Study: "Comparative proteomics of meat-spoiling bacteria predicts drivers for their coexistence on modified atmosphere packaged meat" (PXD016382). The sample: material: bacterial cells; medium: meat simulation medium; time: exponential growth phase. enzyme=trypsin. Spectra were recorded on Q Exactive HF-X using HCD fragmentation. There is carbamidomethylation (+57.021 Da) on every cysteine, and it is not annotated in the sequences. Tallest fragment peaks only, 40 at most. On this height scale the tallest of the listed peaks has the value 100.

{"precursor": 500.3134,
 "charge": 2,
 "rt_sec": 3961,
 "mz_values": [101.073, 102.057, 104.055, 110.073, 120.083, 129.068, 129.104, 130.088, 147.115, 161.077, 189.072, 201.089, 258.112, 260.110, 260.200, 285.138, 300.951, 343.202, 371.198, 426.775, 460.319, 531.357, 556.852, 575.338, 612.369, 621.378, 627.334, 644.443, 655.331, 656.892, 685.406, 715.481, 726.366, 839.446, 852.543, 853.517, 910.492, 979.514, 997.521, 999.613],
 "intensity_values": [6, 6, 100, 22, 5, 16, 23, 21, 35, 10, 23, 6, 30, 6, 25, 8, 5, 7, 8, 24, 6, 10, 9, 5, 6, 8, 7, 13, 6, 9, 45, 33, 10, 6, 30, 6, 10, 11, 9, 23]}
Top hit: FHALASILK 0.99
Mods: none | Elemental formula: C48H78N12O11 | Monoisotopic mass: 998.5913 Da | Share of listed intensity explained: 45% | Cleavages seen: 8 of 8 | Source protein: Enolase (eno, A0A1D2K5L8) | Location: 186-194 | Peptide ends: one end was not made by the enzyme | Order not shown by the fragments: none
Marked peaks:
imm. H 110.073
imm. F 120.083
y_1-H2O 129.104
y_1-NH3 130.088
y_1 147.115
y_2 260.200
b_2 285.138
internal ALAS 343.202
y_8++ 426.775
y_4 460.319
y_5 531.357
b_6 627.334
y_6 644.443
y_7 715.481
y_8 852.543
prec 999.613